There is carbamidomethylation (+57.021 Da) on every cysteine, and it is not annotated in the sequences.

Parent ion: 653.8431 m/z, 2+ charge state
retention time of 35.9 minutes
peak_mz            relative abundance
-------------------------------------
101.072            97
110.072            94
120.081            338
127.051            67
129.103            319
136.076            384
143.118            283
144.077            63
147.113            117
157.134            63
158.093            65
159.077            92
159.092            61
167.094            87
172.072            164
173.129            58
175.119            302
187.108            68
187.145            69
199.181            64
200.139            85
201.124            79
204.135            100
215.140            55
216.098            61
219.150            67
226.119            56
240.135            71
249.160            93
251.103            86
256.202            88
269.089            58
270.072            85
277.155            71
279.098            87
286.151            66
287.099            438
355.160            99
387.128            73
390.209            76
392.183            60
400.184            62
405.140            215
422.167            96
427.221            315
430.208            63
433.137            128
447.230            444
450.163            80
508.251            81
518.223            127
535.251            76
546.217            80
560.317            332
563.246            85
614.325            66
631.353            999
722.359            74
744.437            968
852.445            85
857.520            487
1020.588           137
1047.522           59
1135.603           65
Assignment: GNDYLIALGSQR
P(correct): 0.99
Modified residues: none | Mass error: +3.0 ppm | Explained intensity: 64% | Cleavages seen: 9 of 11 | Order not fixed by the main ion series: G1-N2, S10-Q11
Assigned peaks: immonium Q (101.072) | immonium Y (136.076) | a2 (144.077) | y1-NH3 (158.093) | b2 (172.072) | y1 (175.119) | internal SQ (216.098) | internal YL-CO (249.160) | internal DY-CO (251.103) | b3-H2O (269.089) | b3-NH3 (270.072) | internal YL (277.155) | internal DY (279.098) | y2-NH3 (286.151) | b3 (287.099) | y3 (390.209) | internal DYL (392.183) | a4 (422.167) | y4-NH3 (430.208) | b4-NH3 (433.137) | y4 (447.230) | b4 (450.163) | a5 (535.251) | b5-NH3 (546.217) | y5 (560.317) | b5 (563.246) | y6-NH3 (614.325) | y6 (631.353) | y7 (744.437) | y8 (857.520) | y9 (1020.588) | y10 (1135.603)

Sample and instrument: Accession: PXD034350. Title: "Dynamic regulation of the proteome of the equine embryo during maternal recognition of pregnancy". Sample species: Equus caballus. Sample conditions: material: embryo (conceptus). For digestion, trypsin was used. Fragmentation by HCD; spectra measured on Q Exactive HF.